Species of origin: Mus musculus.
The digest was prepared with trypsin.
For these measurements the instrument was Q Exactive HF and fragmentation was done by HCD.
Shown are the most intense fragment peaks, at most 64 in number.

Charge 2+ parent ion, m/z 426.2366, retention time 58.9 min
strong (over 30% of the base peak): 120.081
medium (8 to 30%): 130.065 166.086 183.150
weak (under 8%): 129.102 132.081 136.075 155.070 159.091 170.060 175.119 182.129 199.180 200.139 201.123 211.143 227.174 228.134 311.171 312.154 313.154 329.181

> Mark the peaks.
166.086: y1, 313.154: y2, 228.134: b2, 329.181: b3, 311.171: b3-H2O, 312.154: b3-NH3, 200.139: a2, 183.150: internal PL-CO, 201.123: internal VT, 211.143: internal PL, 120.081: immonium F

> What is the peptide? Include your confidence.
QVTPLFF
Reliability: 0.90

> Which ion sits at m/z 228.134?
m/z 228.134 is assigned as b2, that is, the first 2 residues (QV), charge 1+.

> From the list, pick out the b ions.
b2 and b3.